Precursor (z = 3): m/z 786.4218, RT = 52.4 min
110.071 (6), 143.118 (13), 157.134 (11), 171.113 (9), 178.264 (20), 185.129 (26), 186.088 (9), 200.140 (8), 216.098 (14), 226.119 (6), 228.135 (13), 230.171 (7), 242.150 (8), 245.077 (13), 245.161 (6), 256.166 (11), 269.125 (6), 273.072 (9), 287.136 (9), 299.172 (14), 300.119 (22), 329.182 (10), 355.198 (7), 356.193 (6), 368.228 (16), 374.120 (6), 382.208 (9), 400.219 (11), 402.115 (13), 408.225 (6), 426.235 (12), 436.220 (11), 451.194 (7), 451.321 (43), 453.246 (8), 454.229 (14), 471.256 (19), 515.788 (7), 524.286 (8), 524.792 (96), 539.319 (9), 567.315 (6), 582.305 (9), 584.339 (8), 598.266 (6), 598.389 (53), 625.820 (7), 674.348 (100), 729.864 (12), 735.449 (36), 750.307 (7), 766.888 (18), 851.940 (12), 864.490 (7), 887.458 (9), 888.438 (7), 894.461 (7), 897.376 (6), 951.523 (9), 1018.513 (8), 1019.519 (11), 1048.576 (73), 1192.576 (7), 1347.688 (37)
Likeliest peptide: IAATNLAGIGQPSDPSEHFK[TMTpro]
Confidence: confident, 99%
Also possible: none
Modifications: a TMTpro tag on K20; Formula: C98[13C]7H166N26[15N]2O33; Calculated monoisotopic mass: 2356.2348 Da; Bond coverage: 15 of 19; Protein match: Myomesin 2 (Myom2, Q14BI5); Protein positions: 785-804; Taxon: Mus musculus; Observed mass: 2356.244 Da; Residues the ladder does not order: I1-A2, T4-N5, G8-I9, G10-Q11
Interpreted peaks:
- immonium H, 110.071
- GI-CO internal, 143.118
- a2, 157.134
- GI internal, 171.113
- b2, 185.129
- GQ internal, 186.088
- NL-CO internal, 200.140
- TN internal, 216.098
- QP internal, 226.119
- NL internal, 228.135
- LAG internal, 242.150
- b3, 256.166
- ATN-H2O internal, 269.125
- ATN internal, 287.136
- NLA internal, 299.172
- PSD internal, 300.119
- TNL internal, 329.182
- NLAG internal, 356.193
- y3++, 368.228
- ATNL internal, 400.219
- PSEH internal, 451.194
- y1, 451.321
- b5-H2O, 453.246
- b5-NH3, 454.229
- b5, 471.256
- y6-H2O++, 515.788
- y6++, 524.792
- b6-NH3, 567.315
- y7++, 582.305
- b6, 584.339
- PSEHF internal, 598.266
- y2, 598.389
- y8++, 625.820
- y9++, 674.348
- y10-NH3++, 729.864
- y3, 735.449
- y11++, 766.888
- y13++, 851.940
- y4, 864.490
- y14++, 887.458
- y5, 951.523
- y6, 1048.576
- y9, 1347.688

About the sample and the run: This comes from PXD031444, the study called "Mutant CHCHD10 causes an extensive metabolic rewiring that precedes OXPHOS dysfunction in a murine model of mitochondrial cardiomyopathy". Organism: Mus musculus. Sample details: material: heart. Proteins were proteolysed with trypsin. Mass spectrometer Orbitrap Fusion Lumos, fragmentation HCD.